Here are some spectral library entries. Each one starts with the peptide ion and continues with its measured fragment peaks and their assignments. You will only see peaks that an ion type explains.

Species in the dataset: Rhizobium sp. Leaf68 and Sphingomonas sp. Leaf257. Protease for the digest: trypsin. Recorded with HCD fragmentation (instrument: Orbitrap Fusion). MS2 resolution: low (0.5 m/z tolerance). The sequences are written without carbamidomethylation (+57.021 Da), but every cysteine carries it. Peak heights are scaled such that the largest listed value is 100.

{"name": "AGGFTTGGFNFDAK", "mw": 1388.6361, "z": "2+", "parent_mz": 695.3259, "ms2": [[120.10,94,"Imm-F"],[129.12,16,"b2+"],[147.09,17,"y1+"],[186.10,32,"b3+"],[218.16,32,"y2+"],[305.19,77,"a4+"],[333.19,28,"b4+ or y3+"],[406.17,9,"a5+"],[416.25,19,"b5-H2O+"],[428.23,9,"y8++"],[434.16,12,"b5+"],[480.21,15,"y4+"],[481.15,5,"y4+ 13C"],[517.23,15,"b6-H2O+"],[594.19,39,"y5+"],[595.36,5,"y5+ 13C"],[686.40,12,"precursor-H2O++"],[741.44,9,"y6+"],[798.43,36,"y7+"],[799.42,6,"y7+ 13C"],[855.43,100,"y8+"],[856.40,24,"y8+ 13C"],[938.45,4,"y9-H2O+"],[939.43,6,"y9-NH3+"],[956.50,83,"y9+"],[957.52,17,"y9+ 13C"],[1057.53,58,"y10+"],[1058.56,16,"y10+ 13C"]]}
Confidence in the match: almost certain

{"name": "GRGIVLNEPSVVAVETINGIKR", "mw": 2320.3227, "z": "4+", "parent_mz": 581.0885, "ms2": [[175.06,10,"y1+"],[303.26,5,"y2+"],[401.36,11,"y7++"],[420.35,10,"b8++"],[455.33,12,"y4-H2O+ or a5+"],[465.92,18,"y8++"],[473.32,14,"y4+"],[483.31,49,"b5+"],[484.24,11,"b5+ 13C"],[495.18,61,"y14+++"],[515.46,27,"y9++"],[550.96,41,"y10++"],[587.40,26,"y5+"],[588.36,7,"y5+ 13C"],[596.41,39,"b6+"],[597.34,17,"b6+ 13C"],[600.33,29,"y11++"],[650.02,20,"y12++"],[693.56,28,"y13++"],[700.50,13,"y6+"],[710.47,48,"b7+"],[711.44,13,"b7+ 13C"],[742.17,100,"y14++"],[784.52,6,"y7-NH3+"],[797.53,7,"y15-H2O++"],[801.47,25,"y7+"],[802.62,8,"y7+ 13C"],[811.49,19,"b16++ or a8+"],[822.50,6,"b8-NH3+"],[839.54,38,"b8+"],[840.50,15,"b8+ 13C"],[930.59,35,"y8+"],[931.53,17,"y8+ 13C"],[1029.57,19,"y9+"],[1030.55,9,"y9+ 13C"],[1100.68,17,"y10+"],[1101.68,10,"y10+ 13C"]]}
Confidence in the match: almost certain